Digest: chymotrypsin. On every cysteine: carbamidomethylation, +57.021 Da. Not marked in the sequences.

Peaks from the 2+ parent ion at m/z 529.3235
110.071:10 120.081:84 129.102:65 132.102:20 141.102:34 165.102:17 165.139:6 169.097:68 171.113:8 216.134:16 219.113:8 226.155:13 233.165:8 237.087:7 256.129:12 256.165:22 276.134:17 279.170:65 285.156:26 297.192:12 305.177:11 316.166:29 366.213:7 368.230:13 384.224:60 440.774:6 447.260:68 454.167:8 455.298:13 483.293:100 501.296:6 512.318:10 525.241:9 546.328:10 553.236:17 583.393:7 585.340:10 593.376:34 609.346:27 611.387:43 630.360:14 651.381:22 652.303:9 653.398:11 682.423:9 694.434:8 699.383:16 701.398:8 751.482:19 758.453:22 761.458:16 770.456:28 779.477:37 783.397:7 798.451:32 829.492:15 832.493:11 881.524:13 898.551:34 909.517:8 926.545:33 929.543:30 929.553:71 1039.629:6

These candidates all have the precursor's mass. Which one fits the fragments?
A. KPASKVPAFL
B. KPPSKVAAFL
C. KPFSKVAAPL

Choose A, KPASKVPAFL.

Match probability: 99%
Peak labels: 120.081 = imm. F, 132.102 = y1, 226.155 = b2, 256.129 = int(PAS), 279.170 = y2, 297.192 = b3, 316.166 = int(PAF), 366.213 = b4-H2O, 384.224 = b4, 447.260 = y4, 483.293 = int(PASKV), 512.318 = b5, 546.328 = y5, 583.393 = a6, 593.376 = b6-H2O, 611.387 = b6, 751.482 = a8, 761.458 = y7, 779.477 = b8, 832.493 = y8, 898.551 = a9, 909.517 = b9-NH3, 926.545 = b9, 929.543 = y9